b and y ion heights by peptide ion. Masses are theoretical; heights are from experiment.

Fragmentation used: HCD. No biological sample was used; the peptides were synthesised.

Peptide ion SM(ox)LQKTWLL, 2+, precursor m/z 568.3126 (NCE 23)
132.102 378 y1;
235.075 573 b2;
245.186 542 y2;
348.159 197 b3;
431.265 42 y3;
446.223 386 b7++;
476.217 229 b4;
502.765 677 b8++;
604.312 69 b5;
660.408 223 y5;
705.360 185 b6;
788.466 274 y6;
891.439 1000 b7;
901.551 775 y7;
1004.523 616 b8

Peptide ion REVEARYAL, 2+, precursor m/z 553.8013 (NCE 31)
132.102 243 y1;
203.139 279 y2;
286.151 166 b2;
293.153 21 b5++;
366.202 52 y3;
371.204 954 b6++;
385.219 139 b3;
452.735 175 b7++;
488.254 319 b8++;
514.262 924 b4;
522.303 52 y4;
585.299 239 b5;
593.341 1000 y5;
722.383 214 y6;
821.452 544 y7;
950.494 560 y8

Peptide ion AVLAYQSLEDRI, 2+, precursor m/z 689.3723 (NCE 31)
171.113 767 b2;
284.197 768 b3;
288.203 152 y2;
355.234 368 b4;
403.230 158 y3;
532.273 192 y4;
732.389 737 y6;
733.388 196 b7;
860.447 755 y7;
1023.511 1000 y8;
1094.548 862 y9;
1207.632 488 y10

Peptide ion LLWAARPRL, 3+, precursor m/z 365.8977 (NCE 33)
132.102 174 y1;
227.175 29 b2;
306.701 28 y5++;
342.219 110 y6++;
385.256 137 y3;
435.259 1000 y7++;
491.801 305 y8++;
612.394 23 y5;
683.431 60 y6

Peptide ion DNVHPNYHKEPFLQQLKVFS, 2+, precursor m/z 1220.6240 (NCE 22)
466.204 536 b4;
480.282 170 y4;
677.300 86 b6;
840.363 101 b7;
977.422 113 b8;
980.987 219 b16++;
988.025 242 y16++;
1045.034 783 b17++;
1056.555 196 y17++;
1094.568 1000 b18++;
1105.517 96 b9;
1163.111 441 y19++;
1168.103 923 b19++;
1206.688 166 y10;
1234.560 136 b10

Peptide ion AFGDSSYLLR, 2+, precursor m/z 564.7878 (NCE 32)
175.119 91 y1;
219.113 288 b2;
276.134 57 b3;
288.203 57 y2;
369.711 2 y6++;
391.161 29 b4;
401.287 53 y3;
427.224 2 y7++;
478.193 6 b5;
529.269 41 y9++;
564.350 102 y4;
651.382 127 y5;
738.414 306 y6;
853.441 144 y7;
910.463 1000 y8;
1057.531 22 y9

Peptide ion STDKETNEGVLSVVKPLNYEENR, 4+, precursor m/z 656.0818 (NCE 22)
175.119 30 y1;
189.087 20 b2;
289.162 16 y2;
355.659 28 y5++;
418.204 29 y3;
453.196 44 b8++;
454.245 13 y11+++;
481.707 151 b9++;
517.749 69 y8++;
520.951 205 y13+++;
531.241 211 b10++;
547.247 53 y4;
561.251 16 b5;
581.796 73 y9++;
587.783 94 b11++;
631.330 432 y10++;
680.865 323 y11++;
710.310 26 y5;
724.381 1000 y12++;
730.367 33 b14++;
773.404 21 y20+++;
780.923 723 y13++;
830.457 43 y14++;
858.968 54 y15++;
899.483 19 b17++;
905.385 25 b8;
962.406 148 b9;
1034.490 68 y8;
1061.475 161 b10

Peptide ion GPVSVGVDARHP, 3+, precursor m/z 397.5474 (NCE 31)
116.071 447 y1;
155.081 1000 b2;
240.638 204 y4++;
253.130 49 y2;
254.150 71 b3;
298.151 37 y5++;
341.182 34 b4;
347.685 63 y6++;
376.196 258 y7++;
409.231 47 y3;
425.730 163 y8++;
469.246 184 y9++;
480.268 375 y4;
518.780 59 y10++;
595.295 519 y5;
694.363 109 y6;
751.385 878 y7;
850.453 79 y8;
937.485 91 y9;
938.505 38 b10

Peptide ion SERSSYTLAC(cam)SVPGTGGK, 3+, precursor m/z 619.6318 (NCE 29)
147.113 44 y1;
204.134 12 y2;
217.082 13 b2;
258.642 78 y6++;
261.156 41 y3;
362.203 25 y4;
373.183 11 b3;
406.183 37 b7++;
419.225 37 y5;
431.708 99 y9++;
462.725 103 b8++;
467.227 15 y10++;
498.243 146 b9++;
516.278 1000 y6;
547.247 24 b5;
574.292 11 y12++;
578.259 9 b10++;
615.346 136 y7;
702.378 231 y8;
710.310 59 b6;
748.346 21 b14++;
811.358 274 b7;
820.907 9 y16++;
862.409 279 y9;
924.442 219 b8;
933.446 145 y10;
995.479 217 b9;
1046.530 9 y11;
1155.510 14 b10;
1242.542 29 b11;
1341.610 21 b12